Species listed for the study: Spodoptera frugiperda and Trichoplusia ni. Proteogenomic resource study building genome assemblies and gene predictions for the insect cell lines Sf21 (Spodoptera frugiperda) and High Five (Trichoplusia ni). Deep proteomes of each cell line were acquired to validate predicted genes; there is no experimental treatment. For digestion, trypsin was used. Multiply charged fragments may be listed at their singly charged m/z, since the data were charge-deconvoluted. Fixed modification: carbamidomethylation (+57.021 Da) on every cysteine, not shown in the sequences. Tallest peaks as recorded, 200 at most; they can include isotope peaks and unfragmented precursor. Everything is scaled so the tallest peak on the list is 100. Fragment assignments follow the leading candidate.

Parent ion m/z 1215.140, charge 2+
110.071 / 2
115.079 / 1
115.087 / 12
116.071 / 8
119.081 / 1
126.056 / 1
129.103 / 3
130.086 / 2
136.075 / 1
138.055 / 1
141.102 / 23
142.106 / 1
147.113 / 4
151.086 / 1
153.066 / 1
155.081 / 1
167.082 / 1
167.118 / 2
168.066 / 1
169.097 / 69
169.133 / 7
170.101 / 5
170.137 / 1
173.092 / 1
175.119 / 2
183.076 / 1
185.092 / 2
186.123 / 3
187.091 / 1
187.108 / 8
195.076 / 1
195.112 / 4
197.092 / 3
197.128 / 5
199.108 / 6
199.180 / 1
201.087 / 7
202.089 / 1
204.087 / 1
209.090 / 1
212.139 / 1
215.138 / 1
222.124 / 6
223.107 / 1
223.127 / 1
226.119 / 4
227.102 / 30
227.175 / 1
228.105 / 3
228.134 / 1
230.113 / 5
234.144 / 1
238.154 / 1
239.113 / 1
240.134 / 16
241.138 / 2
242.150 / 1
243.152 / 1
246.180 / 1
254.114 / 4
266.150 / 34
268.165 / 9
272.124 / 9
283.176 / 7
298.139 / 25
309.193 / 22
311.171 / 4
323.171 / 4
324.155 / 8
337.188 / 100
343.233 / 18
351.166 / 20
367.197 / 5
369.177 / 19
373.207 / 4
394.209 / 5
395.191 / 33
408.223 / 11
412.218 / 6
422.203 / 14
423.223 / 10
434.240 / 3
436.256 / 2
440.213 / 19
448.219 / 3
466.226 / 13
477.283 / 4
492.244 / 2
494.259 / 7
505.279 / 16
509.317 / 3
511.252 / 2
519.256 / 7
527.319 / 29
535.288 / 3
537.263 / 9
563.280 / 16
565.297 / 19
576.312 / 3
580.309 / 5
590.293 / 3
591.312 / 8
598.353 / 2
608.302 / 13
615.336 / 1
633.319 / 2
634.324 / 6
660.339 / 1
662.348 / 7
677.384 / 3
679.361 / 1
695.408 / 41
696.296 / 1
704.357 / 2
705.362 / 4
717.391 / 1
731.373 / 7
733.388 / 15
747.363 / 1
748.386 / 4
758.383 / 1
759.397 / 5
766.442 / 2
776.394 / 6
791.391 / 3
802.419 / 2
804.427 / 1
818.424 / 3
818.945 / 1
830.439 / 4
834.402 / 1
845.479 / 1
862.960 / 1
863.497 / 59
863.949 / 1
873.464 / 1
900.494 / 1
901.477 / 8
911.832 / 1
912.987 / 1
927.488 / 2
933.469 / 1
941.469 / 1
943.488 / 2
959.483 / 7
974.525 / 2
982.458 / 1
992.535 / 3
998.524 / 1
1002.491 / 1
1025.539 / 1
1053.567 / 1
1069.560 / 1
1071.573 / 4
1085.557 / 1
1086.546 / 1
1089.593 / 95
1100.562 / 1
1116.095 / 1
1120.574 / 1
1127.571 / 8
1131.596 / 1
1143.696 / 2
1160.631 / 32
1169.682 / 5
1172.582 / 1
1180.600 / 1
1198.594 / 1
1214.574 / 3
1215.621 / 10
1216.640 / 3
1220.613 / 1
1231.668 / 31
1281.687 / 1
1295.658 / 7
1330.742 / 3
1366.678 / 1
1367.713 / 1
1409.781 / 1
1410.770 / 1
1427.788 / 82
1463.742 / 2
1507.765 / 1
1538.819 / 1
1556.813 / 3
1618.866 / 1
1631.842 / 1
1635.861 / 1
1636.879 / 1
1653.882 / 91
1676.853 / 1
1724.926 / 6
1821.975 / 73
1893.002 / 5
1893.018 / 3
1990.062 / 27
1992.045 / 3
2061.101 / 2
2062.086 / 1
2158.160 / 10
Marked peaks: 129.103 = y1-H2O, 130.086 = y1-NH3, 141.102 = internal AP-CO, 142.106 = internal AP-CO+i, 147.113 = y1, 167.082 = internal PS-H2O, 169.097 = internal AP, 169.133 = internal PV-CO, 170.101 = internal AP+i, 170.137 = internal PV-CO+i, 173.092 = a2, 183.076 = b2-H2O, 185.092 = internal PS, 197.128 = internal PV, 199.108 = internal PE-CO, 201.087 = b2, 202.089 = b2+i, 209.090 = internal PE-H2O, 227.102 = internal PE, 228.105 = internal PE+i, 240.134 = internal AAP, 241.138 = internal AAP+i, 242.150 = internal VAA, 246.180 = y2, 254.114 = b3-H2O, 266.150 = internal PAP, 268.165 = internal PVA, 272.124 = b3, 298.139 = internal APE, 311.171 = internal AAPA, 324.155 = internal PEP, 337.188 = internal APAP, 343.233 = y3, 351.166 = b4-H2O, 369.177 = b4, 395.191 = internal PAPE, 412.218 = a5, 422.203 = b5-H2O, 423.223 = internal PEPV, 434.240 = internal PAPAP, 436.256 = internal PVAAP, 440.213 = b5, 492.244 = internal PAPEP, 494.259 = internal PEPVA, 505.279 = internal PAPAPA, 519.256 = b6-H2O, 527.319 = y5, 537.263 = b6, 563.280 = internal PAPAPE, 565.297 = internal PEPVAA, 580.309 = a7, 590.293 = b7-H2O, 591.312 = internal PAPEPV, 598.353 = y6, 608.302 = b7, 695.408 = y7, 705.362 = b8, 758.383 = b9-H2O, 766.442 = y8, 776.394 = b9, 862.960 = y18^2, 863.497 = y9, 974.525 = y10-H2O, 992.535 = y10, 1002.491 = b11, 1089.593 = y11, 1160.631 = y12, 1180.600 = b13-H2O, 1231.668 = y13, 1330.742 = y14, 1409.781 = y15-H2O, 1410.770 = y15-NH3, 1427.788 = y15, 1538.819 = y16-H2O, 1635.861 = y17-H2O, 1653.882 = y17, 1724.926 = y18, 1821.975 = y19, 1893.018 = y20, 1990.062 = y21, 2061.101 = y22, 2158.160 = y23
Likeliest peptide: EAAPAPAPAPEPVAAPEPAPAPSPVK
Reliability: 99%
Mods: none; Cleavages seen: 22 of 25; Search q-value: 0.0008; Order taken from the database: E1-A2, P10-E11, P22-S23